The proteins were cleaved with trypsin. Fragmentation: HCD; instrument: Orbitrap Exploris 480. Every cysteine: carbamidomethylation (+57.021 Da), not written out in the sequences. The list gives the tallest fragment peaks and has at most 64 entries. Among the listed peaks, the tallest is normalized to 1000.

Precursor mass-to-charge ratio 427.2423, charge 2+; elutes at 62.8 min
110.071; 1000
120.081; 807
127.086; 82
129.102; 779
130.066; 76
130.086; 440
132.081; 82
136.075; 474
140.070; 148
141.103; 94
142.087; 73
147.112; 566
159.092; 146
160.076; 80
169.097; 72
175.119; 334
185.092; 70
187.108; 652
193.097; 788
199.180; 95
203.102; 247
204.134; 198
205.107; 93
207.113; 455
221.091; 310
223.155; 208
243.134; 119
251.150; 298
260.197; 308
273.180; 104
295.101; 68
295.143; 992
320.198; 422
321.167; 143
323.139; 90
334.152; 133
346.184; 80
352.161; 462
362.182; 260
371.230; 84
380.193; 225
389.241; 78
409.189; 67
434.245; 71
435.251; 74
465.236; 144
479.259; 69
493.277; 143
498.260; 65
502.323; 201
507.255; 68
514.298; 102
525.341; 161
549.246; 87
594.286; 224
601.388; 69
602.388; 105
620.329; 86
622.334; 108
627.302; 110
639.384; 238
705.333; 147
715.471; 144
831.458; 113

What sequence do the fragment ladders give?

The uncharged mass of the precursor at m/z 427.2423 (2+) is 852.470 Da.

From a start of water plus a proton (19.018), the y ions read from the C-terminal end:
y1 147.112: +128.094 = K
y2 260.197: +113.085 = L/I
y3 389.241: +129.044 = E
y4 502.323: +113.082 = L/I
y5 639.384: +137.061 = H
Beyond the last y ion, up to the whole peptide (MH+): 214.09 = perhaps D + V (order unknown)

b ladder, starting at 1.007 for a proton, read from the N-terminus:
b? 352.161: +351.154 = an unread stretch
b? 465.236: +113.075 = L/I
b? 594.286: +129.050 = E
From the end of the b ladder to the whole peptide (MH+, less water): 241.18 = perhaps K + L/I (order unknown)

Partial sequence: <214.09>HLELK. Each L may be isoleucine.

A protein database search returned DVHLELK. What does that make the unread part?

The gap of 214.09 is DV, calculated 214.095.
Its calculated mass is 852.471 Da, and the precursor gives 852.470.

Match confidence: 99%
Annotated peaks: 110.071: Imm-H | 129.102: y1-18 | 130.086: y1-17 | 147.112: y1 | 187.108: a2 | 260.197: y2 | 320.198: y5^2 | 334.152: b3-18 | 352.161: b3 | 362.182: int. HLE-18 | 371.230: y3-18 | 380.193: int. HLE | 389.241: y3 | 465.236: b4 | 479.259: int. VHLE | 493.277: int. HLEL | 502.323: y4 | 594.286: b5 | 639.384: y5